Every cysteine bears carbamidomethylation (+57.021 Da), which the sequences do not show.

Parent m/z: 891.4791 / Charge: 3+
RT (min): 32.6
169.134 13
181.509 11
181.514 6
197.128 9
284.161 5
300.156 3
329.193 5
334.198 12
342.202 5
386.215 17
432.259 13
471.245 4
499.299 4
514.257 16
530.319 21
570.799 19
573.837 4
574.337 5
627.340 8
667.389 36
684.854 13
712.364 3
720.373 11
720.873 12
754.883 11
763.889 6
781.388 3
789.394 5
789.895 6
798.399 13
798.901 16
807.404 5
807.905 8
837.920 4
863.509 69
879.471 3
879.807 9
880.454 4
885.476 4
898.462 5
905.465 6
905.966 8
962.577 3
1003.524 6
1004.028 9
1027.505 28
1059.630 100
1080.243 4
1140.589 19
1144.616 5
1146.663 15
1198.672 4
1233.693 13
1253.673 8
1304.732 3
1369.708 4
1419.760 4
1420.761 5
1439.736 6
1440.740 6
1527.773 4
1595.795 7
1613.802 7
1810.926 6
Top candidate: VTVHSTSSVEILDASSPVPVPAIGPGR
Assignment confidence: very strong, 99%
Modified residues: none
Calculated monoisotopic mass: 2671.4181 Da
Mass error: -1.0 ppm
Share of listed intensity explained: 91%
Bonds covered: 15 of 26
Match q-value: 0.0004
Protein: Uncharacterized protein (CHLRE_09g392282v5, A0A2K3DE97)
Location: 526-552
Organism: Chlamydomonas reinhardtii
Precursor neutral mass: 2671.415 Da
Order taken from the database: V1-S7, S8-V9, P19-V20, P21-A22, P25-R27
Peak labels: 329.193 [y3], 386.215 [y4], 499.299 [y5], 667.389 [y7], 334.198 [y7^2+], 863.509 [y9], 432.259 [y9^2+], 962.577 [y10], 1059.630 [y11], 530.319 [y11^2+], 1146.663 [y12], 573.837 [y12^2+], 1233.693 [y13], 1304.732 [y14], 1419.760 [y15], 712.364 [b7], 898.462 [b9], 1027.505 [b10], 514.257 [b10^2+], 1140.589 [b11], 570.799 [b11^2+], 1253.673 [b12], 627.340 [b12^2+], 684.854 [b13^2+], 1439.736 [b14], 720.373 [b14^2+], 763.889 [b15^2+], 1613.802 [b16], 807.404 [b16^2+], 905.465 [b18^2+], 1003.524 [b20^2+], 879.471 [y18-NH3^2+], 781.388 [b8-H2O], 880.454 [b9-H2O], 754.883 [b15-H2O^2+], 1595.795 [b16-H2O], 798.399 [b16-H2O^2+], 885.476 [precursor-H2O^3+], 169.134 [internal PV-CO], 197.128 [internal PV], 284.161 [internal SPV], 300.156 [internal LDA], 342.202 [internal VEI], 471.245 [internal EILD], 574.337 [y12^2+ M+1], 720.873 [b14^2+ M+1], 798.901 [b16-H2O^2+ M+1], 807.905 [b16^2+ M+1], 905.966 [b18^2+ M+1], 1004.028 [b20^2+ M+1], 1420.761 [y15 M+1], 1440.740 [b14 M+1]

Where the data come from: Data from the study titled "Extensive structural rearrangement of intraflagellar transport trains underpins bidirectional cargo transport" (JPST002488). The sample originates from Chlamydomonas reinhardtii. Sample conditions: strain: CC-4422 (dhc1b-3, mt+); genotype: dhc1b-3 temperature-sensitive dynein-2 heavy chain mutant; material: cilia; treatment: 34 °C for 10 hours, in situ DSSO cross-linking; medium: Tris-acetate-phosphate (TAP); extract: DSSO cross-linked peptides, size exclusion chromatography fraction; fraction: SEC A4. Peptides were produced with trypsin as the protease. Spectra from Orbitrap Eclipse.